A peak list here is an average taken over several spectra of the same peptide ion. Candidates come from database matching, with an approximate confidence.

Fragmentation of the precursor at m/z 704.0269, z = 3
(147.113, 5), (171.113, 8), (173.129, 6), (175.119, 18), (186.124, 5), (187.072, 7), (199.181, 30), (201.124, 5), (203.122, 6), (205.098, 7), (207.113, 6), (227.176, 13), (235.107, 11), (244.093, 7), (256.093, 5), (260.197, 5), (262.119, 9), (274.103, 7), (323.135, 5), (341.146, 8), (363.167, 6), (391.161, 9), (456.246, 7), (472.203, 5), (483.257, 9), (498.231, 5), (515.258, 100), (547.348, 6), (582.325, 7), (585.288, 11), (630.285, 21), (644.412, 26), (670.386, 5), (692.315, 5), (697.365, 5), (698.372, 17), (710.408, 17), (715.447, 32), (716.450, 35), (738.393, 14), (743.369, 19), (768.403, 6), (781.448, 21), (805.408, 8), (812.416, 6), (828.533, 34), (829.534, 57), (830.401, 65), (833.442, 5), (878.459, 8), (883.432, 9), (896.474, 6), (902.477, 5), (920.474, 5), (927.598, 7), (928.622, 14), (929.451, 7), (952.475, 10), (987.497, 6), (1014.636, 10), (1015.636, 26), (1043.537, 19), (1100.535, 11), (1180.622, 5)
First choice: ILGGDLEPTLGN(+0.98)VSLDPNER, probability 99%
PTMs: deamidation on N12
Formula: C90H148N24O34
Monoisotopic mass: 2109.0590 Da
Backbone bonds with an ion: 9 of 19
Protein: Probable ATP-binding protein YbiT (ybiT, P0A9U3)
Labelled peaks: 515.258 [y4], 830.401 [y7], 199.181 [a2], 630.285 [y5], 743.369 [y6], 175.119 [y1], 698.372 [b7], 227.176 [b2], 341.146 [PNE internal], 878.459 [b9-H2O], 456.246 [b5], 896.474 [b9], 323.135 [PNE-H2O internal], 670.386 [a7], 498.231 [y4-NH3]

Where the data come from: The biological material was derived from Escherichia coli. The method of fragmentation was HCD.